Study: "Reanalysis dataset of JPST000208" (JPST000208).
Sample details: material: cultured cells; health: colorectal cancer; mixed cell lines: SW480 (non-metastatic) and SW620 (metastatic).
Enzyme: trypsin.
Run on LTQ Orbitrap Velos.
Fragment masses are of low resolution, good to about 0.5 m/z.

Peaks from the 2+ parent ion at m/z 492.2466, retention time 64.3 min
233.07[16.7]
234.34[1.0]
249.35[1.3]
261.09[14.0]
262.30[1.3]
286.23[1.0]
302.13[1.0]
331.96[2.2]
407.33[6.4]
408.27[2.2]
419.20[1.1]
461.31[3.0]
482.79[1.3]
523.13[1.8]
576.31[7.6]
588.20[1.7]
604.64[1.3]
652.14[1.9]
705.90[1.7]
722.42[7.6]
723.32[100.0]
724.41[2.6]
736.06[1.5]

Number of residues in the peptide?
8 residues.

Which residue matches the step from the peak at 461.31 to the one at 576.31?
The match is aspartate (D): gap 115.00, residue mass 115.03.

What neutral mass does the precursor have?
Take the m/z, subtract 1.00728, multiply what remains by 2, and you get 982.479 Da.

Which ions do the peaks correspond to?
a2 233.07; y2 or b2 261.09; y4 461.31; y5 576.31; y6 723.32; y6 iso1 724.41

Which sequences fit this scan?
FIM(+15.99)DSLNK, confident, 99%

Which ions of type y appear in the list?
y4, y5 and y6.

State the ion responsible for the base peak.
The peak at m/z 723.32 is y6: the last 6 residues (MDSLNK), charge 1+.

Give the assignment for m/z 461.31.
m/z 461.31: y4, the last 4 residues (SLNK), charge 1+.